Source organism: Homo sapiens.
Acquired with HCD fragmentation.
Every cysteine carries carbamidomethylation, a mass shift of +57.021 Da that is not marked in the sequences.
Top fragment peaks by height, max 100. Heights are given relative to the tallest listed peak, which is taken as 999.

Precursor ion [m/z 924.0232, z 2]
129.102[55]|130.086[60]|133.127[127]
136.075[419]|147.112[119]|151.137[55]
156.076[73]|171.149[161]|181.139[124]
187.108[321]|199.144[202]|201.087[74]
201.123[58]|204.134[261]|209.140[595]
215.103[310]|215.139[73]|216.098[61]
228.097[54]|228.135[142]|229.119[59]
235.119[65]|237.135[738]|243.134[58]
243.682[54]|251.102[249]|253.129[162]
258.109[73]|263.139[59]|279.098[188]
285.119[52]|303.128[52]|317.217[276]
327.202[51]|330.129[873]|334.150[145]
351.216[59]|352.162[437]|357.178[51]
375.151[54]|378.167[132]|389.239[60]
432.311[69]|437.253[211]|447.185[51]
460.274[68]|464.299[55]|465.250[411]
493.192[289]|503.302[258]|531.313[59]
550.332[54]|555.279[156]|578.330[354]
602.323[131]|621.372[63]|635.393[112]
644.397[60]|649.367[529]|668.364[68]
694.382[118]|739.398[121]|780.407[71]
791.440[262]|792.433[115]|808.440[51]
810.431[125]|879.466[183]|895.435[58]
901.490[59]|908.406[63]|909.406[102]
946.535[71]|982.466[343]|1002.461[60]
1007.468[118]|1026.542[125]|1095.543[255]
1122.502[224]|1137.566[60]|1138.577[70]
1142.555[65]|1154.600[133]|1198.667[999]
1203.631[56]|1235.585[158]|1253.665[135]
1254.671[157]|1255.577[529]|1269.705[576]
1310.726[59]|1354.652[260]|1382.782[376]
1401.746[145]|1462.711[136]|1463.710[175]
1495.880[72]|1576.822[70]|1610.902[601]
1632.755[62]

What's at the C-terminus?
Lysine, symbol K.

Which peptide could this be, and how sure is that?
HVDILAPTVQELAALEK - high

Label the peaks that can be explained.
147.11 y1, 389.24 y3, 460.27 y4, 531.31 y5, 644.40 y6, 901.49 y8, 1198.67 y11, 1269.71 y12, 1382.78 y13, 1495.88 y14, 1610.90 y15, 237.14 b2, 352.16 b3, 465.25 b4, 578.33 b5, 649.37 b6, 946.54 b9, 1203.63 b11, 602.32 b11 2+, 694.38 b13 2+, 129.10 y1-H2O, 130.09 y1-NH3, 334.15 b3-H2O, 209.14 a2, 437.25 a4, 550.33 a5, 621.37 a6, 357.18 int. VQE, 555.28 int. PTVQE, 668.36 int. PTVQEL

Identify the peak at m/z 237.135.
What appears at m/z 237.135 is b2, namely the first 2 residues (HV), charge 1+.

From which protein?
ATP-dependent RNA helicase DDX1 (DDX1, Q92499), residues 704 to 720.